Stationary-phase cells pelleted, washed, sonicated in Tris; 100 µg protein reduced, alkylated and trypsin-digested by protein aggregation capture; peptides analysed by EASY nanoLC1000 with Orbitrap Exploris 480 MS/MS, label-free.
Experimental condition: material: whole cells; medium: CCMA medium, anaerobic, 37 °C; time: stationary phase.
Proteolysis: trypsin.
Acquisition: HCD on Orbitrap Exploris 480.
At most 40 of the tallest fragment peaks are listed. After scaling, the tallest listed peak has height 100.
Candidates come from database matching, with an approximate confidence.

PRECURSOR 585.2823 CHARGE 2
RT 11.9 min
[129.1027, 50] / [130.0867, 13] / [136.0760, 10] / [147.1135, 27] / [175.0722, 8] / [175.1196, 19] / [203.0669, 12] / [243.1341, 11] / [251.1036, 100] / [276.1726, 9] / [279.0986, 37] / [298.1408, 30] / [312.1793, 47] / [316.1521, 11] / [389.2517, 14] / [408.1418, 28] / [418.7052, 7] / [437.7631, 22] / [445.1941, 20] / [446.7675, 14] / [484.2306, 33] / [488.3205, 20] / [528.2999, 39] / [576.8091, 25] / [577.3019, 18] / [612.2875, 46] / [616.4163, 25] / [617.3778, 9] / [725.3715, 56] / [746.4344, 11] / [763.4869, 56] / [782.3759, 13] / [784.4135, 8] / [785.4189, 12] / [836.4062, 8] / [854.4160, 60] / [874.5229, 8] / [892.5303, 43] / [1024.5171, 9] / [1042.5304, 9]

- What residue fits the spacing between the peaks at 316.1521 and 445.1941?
  The match is glutamate (E): gap 129.0420, residue mass 129.0426.

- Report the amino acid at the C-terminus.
  Arginine [R].

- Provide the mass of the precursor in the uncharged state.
  (m/z − 1.00728) × 2 = 1168.550 Da.

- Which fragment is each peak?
  m/z 175.1196: y1
m/z 312.1793: y2
m/z 484.2306: y4
m/z 612.2875: y5
m/z 725.3715: y6
m/z 854.4160: y7
m/z 203.0669: b2
m/z 316.1521: b3
m/z 445.1941: b4
m/z 836.4062: y7-18
m/z 418.7052: y7-18^2+
m/z 298.1408: b3-18
m/z 175.0722: a2

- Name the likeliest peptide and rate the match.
    DSIELQGDHR, probability 99%

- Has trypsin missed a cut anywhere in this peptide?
  No missed sites.